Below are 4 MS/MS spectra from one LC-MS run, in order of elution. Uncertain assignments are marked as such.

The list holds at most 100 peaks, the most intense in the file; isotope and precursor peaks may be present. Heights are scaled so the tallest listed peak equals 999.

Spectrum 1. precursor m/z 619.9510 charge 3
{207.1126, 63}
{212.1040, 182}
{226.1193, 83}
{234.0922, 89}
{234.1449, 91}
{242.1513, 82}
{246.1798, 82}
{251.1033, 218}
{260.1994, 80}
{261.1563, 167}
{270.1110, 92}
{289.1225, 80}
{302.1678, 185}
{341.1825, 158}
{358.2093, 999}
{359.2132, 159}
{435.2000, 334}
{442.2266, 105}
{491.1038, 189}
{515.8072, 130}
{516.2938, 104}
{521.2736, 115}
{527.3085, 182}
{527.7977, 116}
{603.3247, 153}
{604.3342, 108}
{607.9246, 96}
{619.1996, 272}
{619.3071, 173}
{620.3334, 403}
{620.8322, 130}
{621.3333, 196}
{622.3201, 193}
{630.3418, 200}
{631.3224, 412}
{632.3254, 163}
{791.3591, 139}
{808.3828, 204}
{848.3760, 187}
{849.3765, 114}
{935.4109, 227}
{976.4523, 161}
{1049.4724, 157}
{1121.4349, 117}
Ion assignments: 261.1563 -> y2, 358.2093 -> y3, 521.2736 -> y4, 622.3201 -> y5, 808.3828 -> y7, 435.2000 -> b3, 631.3224 -> b5, 791.3591 -> b6, 848.3760 -> b7, 935.4109 -> b8, 341.1825 -> y3-NH3, 251.1033 -> a2, 603.3247 -> a5, 212.1040 -> int. PN, 516.2938 -> int. YRPV, 359.2132 -> y3 iso1, 632.3254 -> b5 iso1, 849.3765 -> b7 iso1
Assignment: DYRPVC[+57.0215]GSNGETYPNK as its M+1 isotope, 98%

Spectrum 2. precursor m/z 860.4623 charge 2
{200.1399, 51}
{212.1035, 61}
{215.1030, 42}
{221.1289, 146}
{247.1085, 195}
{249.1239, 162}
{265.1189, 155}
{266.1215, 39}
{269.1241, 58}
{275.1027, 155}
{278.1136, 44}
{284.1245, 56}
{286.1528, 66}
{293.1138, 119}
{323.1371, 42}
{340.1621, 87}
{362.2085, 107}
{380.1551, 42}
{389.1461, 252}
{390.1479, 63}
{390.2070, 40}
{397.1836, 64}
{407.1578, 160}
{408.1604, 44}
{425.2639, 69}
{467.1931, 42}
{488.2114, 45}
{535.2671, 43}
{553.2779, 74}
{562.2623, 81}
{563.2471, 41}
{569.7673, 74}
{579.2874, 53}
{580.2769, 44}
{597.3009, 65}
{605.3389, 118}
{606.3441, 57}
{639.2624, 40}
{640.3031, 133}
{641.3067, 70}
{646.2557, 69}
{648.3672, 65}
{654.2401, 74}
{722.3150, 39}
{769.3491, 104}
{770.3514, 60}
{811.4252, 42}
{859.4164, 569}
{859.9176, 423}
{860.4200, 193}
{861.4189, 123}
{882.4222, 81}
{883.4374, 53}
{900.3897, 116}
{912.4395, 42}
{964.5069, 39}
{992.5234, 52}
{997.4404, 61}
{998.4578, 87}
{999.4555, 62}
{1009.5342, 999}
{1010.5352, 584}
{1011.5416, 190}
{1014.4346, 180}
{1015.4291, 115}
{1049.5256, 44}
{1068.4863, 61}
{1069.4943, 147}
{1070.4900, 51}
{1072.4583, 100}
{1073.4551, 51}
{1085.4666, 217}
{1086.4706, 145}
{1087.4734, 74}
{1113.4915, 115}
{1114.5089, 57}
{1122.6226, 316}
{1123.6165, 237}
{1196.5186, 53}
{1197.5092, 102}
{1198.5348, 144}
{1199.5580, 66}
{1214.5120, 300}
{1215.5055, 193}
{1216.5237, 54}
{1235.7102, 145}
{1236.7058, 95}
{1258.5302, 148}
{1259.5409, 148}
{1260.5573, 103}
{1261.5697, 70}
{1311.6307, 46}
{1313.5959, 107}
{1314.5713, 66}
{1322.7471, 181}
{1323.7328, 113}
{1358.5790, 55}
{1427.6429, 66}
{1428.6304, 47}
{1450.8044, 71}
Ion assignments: 648.3672 -> y6, 811.4252 -> y7, 1009.5342 -> y9, 1122.6226 -> y10, 1235.7102 -> y11, 1322.7471 -> y12, 1450.8044 -> y13, 269.1241 -> b3, 397.1836 -> b4, 597.3009 -> b6, 992.5234 -> y9-NH3, 380.1551 -> b4-NH3, 467.1931 -> b5-NH3, 579.2874 -> b6-H2O, 580.2769 -> b6-NH3, 340.1621 -> int. PNQ, 1010.5352 -> y9 iso1, 1011.5416 -> y9 iso2, 1123.6165 -> y10 iso1, 1236.7058 -> y11 iso1
Assignment: GPNQSIIPTYGLTTTR as its M+1 isotope, 90%

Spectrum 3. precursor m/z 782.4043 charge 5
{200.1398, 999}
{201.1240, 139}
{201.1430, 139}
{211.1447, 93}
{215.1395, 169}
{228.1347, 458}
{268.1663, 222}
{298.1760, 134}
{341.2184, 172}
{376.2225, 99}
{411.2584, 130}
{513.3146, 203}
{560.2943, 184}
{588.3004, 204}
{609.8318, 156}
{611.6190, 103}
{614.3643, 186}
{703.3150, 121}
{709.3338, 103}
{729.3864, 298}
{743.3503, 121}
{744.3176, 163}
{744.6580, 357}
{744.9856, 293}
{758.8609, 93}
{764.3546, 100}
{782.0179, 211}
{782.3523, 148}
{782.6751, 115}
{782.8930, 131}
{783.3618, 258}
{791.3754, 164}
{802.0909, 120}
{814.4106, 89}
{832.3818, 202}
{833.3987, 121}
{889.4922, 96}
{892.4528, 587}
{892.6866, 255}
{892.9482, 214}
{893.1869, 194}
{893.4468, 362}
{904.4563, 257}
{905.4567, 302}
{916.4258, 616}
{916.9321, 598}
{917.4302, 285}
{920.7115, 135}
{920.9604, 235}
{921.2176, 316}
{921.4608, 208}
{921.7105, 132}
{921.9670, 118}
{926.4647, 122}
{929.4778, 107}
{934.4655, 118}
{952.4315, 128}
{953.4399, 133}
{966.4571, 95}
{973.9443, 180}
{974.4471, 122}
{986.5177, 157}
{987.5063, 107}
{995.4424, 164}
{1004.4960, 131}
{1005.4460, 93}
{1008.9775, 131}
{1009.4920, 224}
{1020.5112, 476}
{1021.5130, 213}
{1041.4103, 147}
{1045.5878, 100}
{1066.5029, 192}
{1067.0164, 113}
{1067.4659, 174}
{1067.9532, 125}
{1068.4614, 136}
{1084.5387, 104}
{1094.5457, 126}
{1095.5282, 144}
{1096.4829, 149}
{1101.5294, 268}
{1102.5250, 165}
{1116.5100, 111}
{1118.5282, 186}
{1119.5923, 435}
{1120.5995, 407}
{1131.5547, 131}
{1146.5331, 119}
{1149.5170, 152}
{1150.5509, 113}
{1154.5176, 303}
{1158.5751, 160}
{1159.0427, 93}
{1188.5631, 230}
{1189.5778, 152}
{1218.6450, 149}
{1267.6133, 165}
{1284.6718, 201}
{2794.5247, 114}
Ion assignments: 614.3643 -> y5, 729.3864 -> y6, 892.4528 -> y7, 1020.5112 -> y8, 1119.5923 -> y9, 560.2943 -> y9++, 1218.6450 -> y10, 609.8318 -> y10++, 228.1347 -> b2, 341.2184 -> b3, 1131.5547 -> b29+++, 200.1398 -> a2, 201.1430 -> a2 iso1, 1021.5130 -> y8 iso1, 1120.5995 -> y9 iso1
Assignment: NLIYNRVEEPEEQESKDGILGQFVVQYDVDRPK as its M+1 isotope, 65%; alternatively NLIYN[+0.9840]RVEEPEEQESKDGILGQFVVQYDVDRPK, 20%; alternatively NLIYNRVEEPEEQ[+0.9840]ESKDGILGQFVVQYDVDRPK, 5%
The 1 Da shift has two readings: isotope or deamidation.

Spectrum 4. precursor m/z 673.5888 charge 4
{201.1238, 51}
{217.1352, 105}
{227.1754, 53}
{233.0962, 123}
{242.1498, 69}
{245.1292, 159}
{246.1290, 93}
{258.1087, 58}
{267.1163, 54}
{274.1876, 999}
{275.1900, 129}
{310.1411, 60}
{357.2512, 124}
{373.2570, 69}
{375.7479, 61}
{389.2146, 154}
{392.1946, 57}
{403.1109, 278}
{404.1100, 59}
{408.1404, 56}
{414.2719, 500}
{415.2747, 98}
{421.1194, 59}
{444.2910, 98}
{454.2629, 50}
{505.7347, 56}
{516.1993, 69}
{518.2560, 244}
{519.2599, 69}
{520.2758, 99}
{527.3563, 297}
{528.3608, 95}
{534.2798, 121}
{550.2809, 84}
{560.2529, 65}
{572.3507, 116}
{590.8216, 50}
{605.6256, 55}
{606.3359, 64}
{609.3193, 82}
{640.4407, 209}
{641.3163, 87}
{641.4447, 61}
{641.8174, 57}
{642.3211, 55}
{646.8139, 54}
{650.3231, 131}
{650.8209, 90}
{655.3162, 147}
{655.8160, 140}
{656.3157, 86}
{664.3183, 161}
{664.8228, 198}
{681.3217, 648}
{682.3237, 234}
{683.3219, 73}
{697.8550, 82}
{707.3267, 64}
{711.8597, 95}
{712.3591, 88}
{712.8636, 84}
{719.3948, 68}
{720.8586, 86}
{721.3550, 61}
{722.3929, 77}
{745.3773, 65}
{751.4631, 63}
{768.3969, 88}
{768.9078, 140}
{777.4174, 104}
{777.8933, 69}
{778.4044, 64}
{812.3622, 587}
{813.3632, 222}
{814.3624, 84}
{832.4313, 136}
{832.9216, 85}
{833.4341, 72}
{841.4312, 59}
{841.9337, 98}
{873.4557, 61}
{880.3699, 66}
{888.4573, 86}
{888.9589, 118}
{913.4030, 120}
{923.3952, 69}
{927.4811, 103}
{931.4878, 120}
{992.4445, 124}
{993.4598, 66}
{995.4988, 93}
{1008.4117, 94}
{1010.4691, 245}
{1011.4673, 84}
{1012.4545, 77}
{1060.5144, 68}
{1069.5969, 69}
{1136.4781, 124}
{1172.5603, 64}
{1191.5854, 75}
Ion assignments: 274.1876 -> y2, 389.2146 -> y3, 518.2560 -> y4, 681.3217 -> y5, 812.3622 -> y6, 913.4030 -> y7, 1010.4691 -> y8, 505.7347 -> y8++, 421.1194 -> b3, 664.3183 -> b10++, 720.8586 -> b11++, 777.4174 -> b12++, 841.4312 -> b13++, 992.4445 -> y8-H2O, 403.1109 -> b3-H2O, 516.1993 -> b4-H2O, 927.4811 -> b7-H2O, 1172.5603 -> b9-H2O, 655.3162 -> b10-H2O++, 711.8597 -> b11-H2O++, 768.3969 -> b12-H2O++, 832.4313 -> b13-H2O++, 832.9216 -> b13-NH3++, 931.4878 -> b15-H2O++, 233.0962 -> a2, 227.1754 -> int. IL, 242.1498 -> int. LQ, 408.1404 -> int. YED, 275.1900 -> y2 iso1, 519.2599 -> y4 iso1, 655.8160 -> b10-H2O++ iso1, 656.3157 -> b10-H2O++ iso2, 664.8228 -> b10++ iso1, 682.3237 -> y5 iso1, 683.3219 -> y5 iso2, 712.3591 -> b11-H2O++ iso1, 712.8636 -> b11-H2O++ iso2, 721.3550 -> b11++ iso1, 813.3632 -> y6 iso1, 814.3624 -> y6 iso2, 841.9337 -> b13++ iso1, 1011.4673 -> y8 iso1
Assignment: EMC[+57.0215]ILK[+57.0215]LMNHILQPTMYEDVR, 65%; alternatively EMC[+57.0215]ILKLM[+57.0215]NHILQPTMYEDVR, 5%; alternatively another sequence or form, 30%
The site of the modification is ambiguous.

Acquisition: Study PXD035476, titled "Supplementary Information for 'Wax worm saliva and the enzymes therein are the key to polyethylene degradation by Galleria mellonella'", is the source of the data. The sample comes from Galleria mellonella. The sample: material: saliva; time: larva; medium: beeswax. The protein sample was treated with trypsin for digestion. Spectra from Q Exactive HF.